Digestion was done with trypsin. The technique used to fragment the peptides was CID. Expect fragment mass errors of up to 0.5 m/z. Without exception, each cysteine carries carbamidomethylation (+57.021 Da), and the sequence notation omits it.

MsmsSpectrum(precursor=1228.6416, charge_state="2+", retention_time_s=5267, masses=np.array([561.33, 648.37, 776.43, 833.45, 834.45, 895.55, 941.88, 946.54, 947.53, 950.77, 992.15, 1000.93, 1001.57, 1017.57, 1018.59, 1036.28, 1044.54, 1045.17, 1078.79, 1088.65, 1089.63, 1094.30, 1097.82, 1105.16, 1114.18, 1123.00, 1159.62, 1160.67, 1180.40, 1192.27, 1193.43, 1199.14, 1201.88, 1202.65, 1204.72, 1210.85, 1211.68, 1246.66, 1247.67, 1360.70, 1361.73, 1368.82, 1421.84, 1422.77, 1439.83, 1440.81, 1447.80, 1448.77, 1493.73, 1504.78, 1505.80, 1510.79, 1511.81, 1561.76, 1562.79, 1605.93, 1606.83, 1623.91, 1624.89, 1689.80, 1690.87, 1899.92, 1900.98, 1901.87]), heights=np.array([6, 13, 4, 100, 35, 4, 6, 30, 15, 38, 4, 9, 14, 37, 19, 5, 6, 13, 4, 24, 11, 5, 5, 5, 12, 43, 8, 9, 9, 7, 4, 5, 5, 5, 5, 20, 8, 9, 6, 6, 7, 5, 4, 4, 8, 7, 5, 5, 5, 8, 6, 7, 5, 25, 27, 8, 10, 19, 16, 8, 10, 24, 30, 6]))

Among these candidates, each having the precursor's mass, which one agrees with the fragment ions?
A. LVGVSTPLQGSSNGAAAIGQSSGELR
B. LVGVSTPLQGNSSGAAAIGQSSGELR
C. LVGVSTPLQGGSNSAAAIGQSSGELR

Answer: C
Ion matches (b and y): 22 for A, 22 for B and 26 for C.

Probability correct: 0.99
Peak annotations: 833.45 is y(8), 1123.00 is y(24)++, 950.77 is y(20)++, 1017.57 is y(10), 834.45 is y(8) iso1, 1900.98 is y(20) iso1, 946.54 is y(9), 1562.79 is y(17) iso1, 1561.76 is y(17), 1899.92 is y(20), 1088.65 is y(11), 1210.85 is b(13), 1623.91 is b(18), 1018.59 is y(10) iso1, 1624.89 is b(18) iso1, 947.53 is y(9) iso1, 648.37 is y(6), 1089.63 is y(11) iso1, 1606.83 is b(18)-NH3, 1000.93 is y(21)++, 1246.66 is y(13), 1504.78 is y(16), 1159.62 is y(12), 1605.93 is b(18)-H2O, 1211.68 is b(13) iso1, 1689.80 is y(18), 1439.83 is b(16), 1440.81 is b(16) iso1, 1510.79 is b(17), 1505.80 is y(16) iso1, 1044.54 is y(22)++, 561.33 is y(5), 1360.70 is y(14), 1247.67 is y(13) iso1, 1447.80 is y(15), 1493.73 is b(17)-NH3, 1094.30 is y(23)++, 1511.81 is b(17) iso1, 1368.82 is b(15), 1448.77 is y(15) iso1, 776.43 is y(7), 1421.84 is b(16)-H2O, 895.55 is b(9)